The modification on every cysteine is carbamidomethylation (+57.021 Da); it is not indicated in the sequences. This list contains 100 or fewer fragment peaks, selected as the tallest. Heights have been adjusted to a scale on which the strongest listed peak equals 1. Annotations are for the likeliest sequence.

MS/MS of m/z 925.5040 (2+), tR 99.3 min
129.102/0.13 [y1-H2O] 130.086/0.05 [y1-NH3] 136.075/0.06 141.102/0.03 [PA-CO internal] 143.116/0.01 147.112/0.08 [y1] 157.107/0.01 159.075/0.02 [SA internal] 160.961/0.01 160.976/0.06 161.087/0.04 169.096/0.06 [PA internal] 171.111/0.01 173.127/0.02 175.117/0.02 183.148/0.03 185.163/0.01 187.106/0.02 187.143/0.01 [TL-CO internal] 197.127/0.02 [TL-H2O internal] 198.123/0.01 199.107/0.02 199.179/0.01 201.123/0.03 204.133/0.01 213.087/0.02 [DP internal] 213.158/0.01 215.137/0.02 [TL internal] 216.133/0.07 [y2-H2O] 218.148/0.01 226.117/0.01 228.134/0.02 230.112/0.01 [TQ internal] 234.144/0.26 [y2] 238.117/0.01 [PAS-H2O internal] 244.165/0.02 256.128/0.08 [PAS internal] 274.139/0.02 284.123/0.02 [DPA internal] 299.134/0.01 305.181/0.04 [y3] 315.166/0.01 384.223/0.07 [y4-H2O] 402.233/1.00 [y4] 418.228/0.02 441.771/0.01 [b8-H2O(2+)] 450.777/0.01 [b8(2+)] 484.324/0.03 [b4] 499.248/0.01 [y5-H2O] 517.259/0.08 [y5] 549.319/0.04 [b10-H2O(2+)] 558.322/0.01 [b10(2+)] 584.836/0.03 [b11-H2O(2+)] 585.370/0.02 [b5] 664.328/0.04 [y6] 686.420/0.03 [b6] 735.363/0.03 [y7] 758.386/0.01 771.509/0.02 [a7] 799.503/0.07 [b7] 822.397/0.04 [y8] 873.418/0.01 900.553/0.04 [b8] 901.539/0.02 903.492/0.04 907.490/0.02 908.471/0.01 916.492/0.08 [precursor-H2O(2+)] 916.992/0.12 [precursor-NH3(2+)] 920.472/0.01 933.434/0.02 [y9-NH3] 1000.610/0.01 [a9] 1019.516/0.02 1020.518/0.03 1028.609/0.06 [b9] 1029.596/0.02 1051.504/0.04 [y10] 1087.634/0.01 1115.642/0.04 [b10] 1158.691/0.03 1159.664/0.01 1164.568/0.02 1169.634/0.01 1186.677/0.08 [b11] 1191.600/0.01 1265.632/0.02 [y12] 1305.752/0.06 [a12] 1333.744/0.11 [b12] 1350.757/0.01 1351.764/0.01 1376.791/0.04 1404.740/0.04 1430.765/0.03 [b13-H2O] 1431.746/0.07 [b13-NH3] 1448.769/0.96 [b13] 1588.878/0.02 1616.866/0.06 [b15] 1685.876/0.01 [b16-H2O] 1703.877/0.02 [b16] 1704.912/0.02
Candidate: RTLLTTLTQSAFDPASK
P(correct): 0.99
PTMs: none
Elemental formula: C81H136N22O27
Theoretical neutral mass: 1848.9945 Da
Precursor error: -0.6 ppm
Bond coverage: 13 of 16
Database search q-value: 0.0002
Measured neutral mass: 1848.993 Da

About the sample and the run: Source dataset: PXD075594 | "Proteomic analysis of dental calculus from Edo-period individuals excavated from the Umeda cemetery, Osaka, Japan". Calculus (<10 mg) decalcified with EDTA (Tryps-IN protocol); EDTA supernatant and washed pellet fractions digested with trypsin and Lys-C, C18 StageTip cleanup; LC-MS/MS on Orbitrap Q Exactive Plus. Sample details: organism: Homo sapiens; material: dental calculus (archaeological). Proteins were proteolysed with trypsin. MS/MS on Q Exactive Plus, fragmentation by HCD.